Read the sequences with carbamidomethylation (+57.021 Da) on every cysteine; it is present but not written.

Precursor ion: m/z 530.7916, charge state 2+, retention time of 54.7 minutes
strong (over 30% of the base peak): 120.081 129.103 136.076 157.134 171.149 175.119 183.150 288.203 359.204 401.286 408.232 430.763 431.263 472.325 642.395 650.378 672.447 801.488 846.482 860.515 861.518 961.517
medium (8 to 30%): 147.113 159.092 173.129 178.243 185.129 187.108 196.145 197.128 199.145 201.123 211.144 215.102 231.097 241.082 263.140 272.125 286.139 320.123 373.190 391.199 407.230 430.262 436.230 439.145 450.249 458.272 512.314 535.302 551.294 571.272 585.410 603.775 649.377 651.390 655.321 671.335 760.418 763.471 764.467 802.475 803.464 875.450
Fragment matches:
m/z 175.119: y1+
m/z 359.204: y3+
m/z 458.272: y4+
m/z 642.395: y6+
m/z 846.482: y8+
m/z 961.517: y9+
m/z 215.102: b2+
m/z 272.125: b3+
m/z 187.108: a2+
m/z 120.081: Imm-F
Peptide matches:
1. VDGFIAVPSR	99%
Mods: none
Molecular formula: C48H77N13O14
Mass error: -2.5 ppm
Explained intensity: 19%
Residues the ladder does not order: I5-A6, P8-S9
Looks chimeric with: EEESLAILR, 2+, precursor 530.29. Ions: y2+ 288.203, y3+ 401.286, y4+ 472.325, y5+ 585.410, y7+ 801.488

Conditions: Organism: Moorella thermoacetica ATCC 39073. Proteins extracted with 1% SDS and 8 M urea, sonicated, trypsin digested, C18 spin column cleanup; EASY-nano-LC 1200 coupled to Orbitrap Fusion Lumos, DDA, label-free. Sample conditions: strain: ATCC 39073. The proteins were cleaved with trypsin. Recorded with HCD fragmentation (instrument: Orbitrap Fusion Lumos).